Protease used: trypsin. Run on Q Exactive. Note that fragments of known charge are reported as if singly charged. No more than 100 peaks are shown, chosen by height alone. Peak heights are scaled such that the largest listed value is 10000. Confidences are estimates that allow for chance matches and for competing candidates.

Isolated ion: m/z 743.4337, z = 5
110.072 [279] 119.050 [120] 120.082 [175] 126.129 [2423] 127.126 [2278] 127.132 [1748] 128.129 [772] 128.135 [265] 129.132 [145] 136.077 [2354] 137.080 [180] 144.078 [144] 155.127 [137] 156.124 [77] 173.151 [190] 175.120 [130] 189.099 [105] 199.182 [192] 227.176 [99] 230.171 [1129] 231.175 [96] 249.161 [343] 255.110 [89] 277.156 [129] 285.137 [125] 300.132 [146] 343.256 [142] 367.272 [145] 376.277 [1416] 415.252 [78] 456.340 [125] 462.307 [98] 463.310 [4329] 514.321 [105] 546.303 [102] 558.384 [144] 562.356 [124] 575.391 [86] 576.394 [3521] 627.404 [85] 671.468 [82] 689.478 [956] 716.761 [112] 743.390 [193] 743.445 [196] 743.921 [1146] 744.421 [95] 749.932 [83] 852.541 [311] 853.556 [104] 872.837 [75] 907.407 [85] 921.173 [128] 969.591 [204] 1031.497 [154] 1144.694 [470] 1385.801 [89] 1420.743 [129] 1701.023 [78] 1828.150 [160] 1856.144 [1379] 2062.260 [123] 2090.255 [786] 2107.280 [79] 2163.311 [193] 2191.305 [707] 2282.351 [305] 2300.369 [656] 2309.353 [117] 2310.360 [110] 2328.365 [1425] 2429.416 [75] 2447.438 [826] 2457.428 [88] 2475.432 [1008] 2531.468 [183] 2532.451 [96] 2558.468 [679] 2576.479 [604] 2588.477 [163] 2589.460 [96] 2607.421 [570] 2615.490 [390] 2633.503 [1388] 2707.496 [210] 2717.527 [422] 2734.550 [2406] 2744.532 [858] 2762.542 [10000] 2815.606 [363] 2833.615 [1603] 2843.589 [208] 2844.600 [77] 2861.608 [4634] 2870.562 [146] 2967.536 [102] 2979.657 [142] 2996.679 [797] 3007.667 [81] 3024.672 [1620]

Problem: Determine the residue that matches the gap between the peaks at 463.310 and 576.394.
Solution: The step is 113.084; leucine or isoleucine (L/I) has residue mass 113.084 and matches it.

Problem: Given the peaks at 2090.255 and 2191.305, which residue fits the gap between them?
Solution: Measured gap 101.050 versus residue mass 101.048: a match to threonine (T).

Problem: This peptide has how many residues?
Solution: The peptide is 25 residues long.

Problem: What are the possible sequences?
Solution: (+229.16)-GQVLC(+57.02)K(+229.16)PGSIK(+229.16)PHTHFTGEVYILSK(+229.16)
Confidence: 99%

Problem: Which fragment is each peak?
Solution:
imm H	110.072
imm F	120.082
reporter	126.129
reporter	127.126
reporter	127.132
reporter	128.129
reporter	128.135
reporter	129.132
imm Y	136.077
imm Y+i	137.080
int(IL-CO)	199.182
int(IL)	227.176
whole tag	230.171
whole tag+i	231.175
int(YI-CO)	249.161
int(YI)	277.156
int(HF)	285.137
y1	376.277
b2	415.252
y2	463.310
b3	514.321
y3-H2O	558.384
y3	576.394
b4	627.404
y4-H2O	671.468
y4	689.478
y5	852.541
b6	1144.694
b9	1385.801
a11	1828.150
b11	1856.144
a13	2062.260
b13	2090.255
a14	2163.311
b14	2191.305
a15	2300.369
b15	2328.365
a16	2447.438
b16-H2O	2457.428
b16	2475.432
b17-H2O	2558.468
b17	2576.479
b18-H2O	2615.490
b18	2633.503
a19	2734.550
b19-H2O	2744.532
b19	2762.542
a20	2833.615
b20-H2O	2843.589
b20-H2O+i	2844.600
b20	2861.608
a21	2996.679
b21-NH3	3007.667
b21	3024.672

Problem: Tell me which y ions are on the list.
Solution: y1, y2, y3, y4 and y5.

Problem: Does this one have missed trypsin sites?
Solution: No missed cleavages.

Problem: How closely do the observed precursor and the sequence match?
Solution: Calc. m/z 743.4335, error +0.3 ppm.